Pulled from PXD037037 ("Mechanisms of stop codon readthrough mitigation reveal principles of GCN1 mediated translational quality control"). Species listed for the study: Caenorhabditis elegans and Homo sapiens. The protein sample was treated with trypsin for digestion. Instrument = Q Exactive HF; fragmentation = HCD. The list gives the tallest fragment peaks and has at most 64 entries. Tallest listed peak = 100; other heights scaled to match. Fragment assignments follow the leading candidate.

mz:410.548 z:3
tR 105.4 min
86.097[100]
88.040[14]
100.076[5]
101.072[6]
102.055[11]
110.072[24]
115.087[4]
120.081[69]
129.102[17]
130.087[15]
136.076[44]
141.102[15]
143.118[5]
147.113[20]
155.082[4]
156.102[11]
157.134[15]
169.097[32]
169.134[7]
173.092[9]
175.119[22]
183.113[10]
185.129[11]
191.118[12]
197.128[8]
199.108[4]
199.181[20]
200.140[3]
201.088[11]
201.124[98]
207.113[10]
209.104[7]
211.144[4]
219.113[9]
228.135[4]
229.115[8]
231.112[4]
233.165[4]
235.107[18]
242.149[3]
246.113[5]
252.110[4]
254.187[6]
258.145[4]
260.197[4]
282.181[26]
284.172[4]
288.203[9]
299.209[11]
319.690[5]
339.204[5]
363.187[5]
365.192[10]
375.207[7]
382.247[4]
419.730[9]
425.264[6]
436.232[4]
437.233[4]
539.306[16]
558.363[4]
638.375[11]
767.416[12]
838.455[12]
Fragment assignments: imm. L/I (86.097) | a1+ (88.040) | imm. E (102.055) | imm. H (110.072) | imm. F (120.081) | y1+ (175.119) | a2+ (201.124) | internal FS-CO (207.113) | b2+ (229.115) | internal FS (235.107) | internal NH (252.110) | y2+ (288.203) | y5++ (319.690) | internal NHI (365.192) | y6-H2O++ (375.207) | y3+ (425.264) | y4+ (539.306) | y5+ (638.375) | y6+ (767.416)
Assignment: DIFSEVNHIR (prob. 99%)
PTMs: none; Intensity explained: 51%; Bond coverage: 7 of 9; Source protein: Nematode cuticle collagen N-terminal domain-containing protein (col-96, Q86MP2); Position in protein: 59-68; Species: Caenorhabditis elegans; Observed mass: 1228.622 Da